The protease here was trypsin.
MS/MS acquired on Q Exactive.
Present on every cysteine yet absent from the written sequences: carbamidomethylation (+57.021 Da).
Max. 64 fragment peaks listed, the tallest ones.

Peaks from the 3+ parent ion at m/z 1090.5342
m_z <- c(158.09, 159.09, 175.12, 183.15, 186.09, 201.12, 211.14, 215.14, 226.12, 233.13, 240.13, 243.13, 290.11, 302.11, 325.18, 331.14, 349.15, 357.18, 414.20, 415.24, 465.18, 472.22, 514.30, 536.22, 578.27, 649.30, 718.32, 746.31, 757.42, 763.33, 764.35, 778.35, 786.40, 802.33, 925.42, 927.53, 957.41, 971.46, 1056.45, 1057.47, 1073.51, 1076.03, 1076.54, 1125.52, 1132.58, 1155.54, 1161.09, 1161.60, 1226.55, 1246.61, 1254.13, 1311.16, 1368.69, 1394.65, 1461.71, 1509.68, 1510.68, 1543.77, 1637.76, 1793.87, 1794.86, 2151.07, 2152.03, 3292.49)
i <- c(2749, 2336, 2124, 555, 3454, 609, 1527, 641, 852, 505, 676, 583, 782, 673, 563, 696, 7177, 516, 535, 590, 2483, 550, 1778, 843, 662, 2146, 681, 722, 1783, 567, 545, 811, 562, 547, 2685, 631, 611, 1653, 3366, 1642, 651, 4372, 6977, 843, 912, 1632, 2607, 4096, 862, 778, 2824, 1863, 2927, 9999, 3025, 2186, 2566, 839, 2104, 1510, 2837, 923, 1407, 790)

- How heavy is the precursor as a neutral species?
  3268.581 Da [(m/z − 1.00728) × 3].

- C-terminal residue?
  The residue is arginine (R).

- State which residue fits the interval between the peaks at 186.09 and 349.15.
  Difference 163.06, in line with tyrosine (Y) (residue mass 163.06).

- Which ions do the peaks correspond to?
  a2: 158.09
Imm-W: 159.09
y1: 175.12
internal-LP-28: 183.15
b2: 186.09
internal-LP: 211.14
internal-EI-28: 215.14
internal-PAA: 240.13
internal-EI: 243.13
internal-WD: 302.11
b3-18: 331.14
b3: 349.15
internal-PLFG: 415.24
internal-YWD: 465.18
internal-DLWG: 472.22
internal-PLFGV: 514.30
y4: 536.22
y9^2: 578.27
y5: 649.30
b6-17: 746.31
b6: 763.33
y6: 778.35
y7: 925.42
y8: 1056.45
y19^2: 1076.03
y19^2 iso1: 1076.54
y20^2: 1132.58
y9: 1155.54
y21^2: 1161.09
y10: 1226.55
b22^2: 1246.61
y22^2: 1254.13
b23^2: 1311.16
y12: 1394.65
y13: 1509.68
y13 iso1: 1510.68
y14: 1637.76
y16: 1793.87
y16 iso1: 1794.86
y19: 2151.07

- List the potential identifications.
  NAYWDLWGLPLFGVKDPAAVMFEINSCR, probability 99%

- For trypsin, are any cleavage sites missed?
  1 (after K15).

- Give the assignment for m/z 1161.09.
  Ion y21^2 is the peak at m/z 1161.09: the last 21 residues (GLPLFGVKDPAAVMFEINSCR), charge 2+.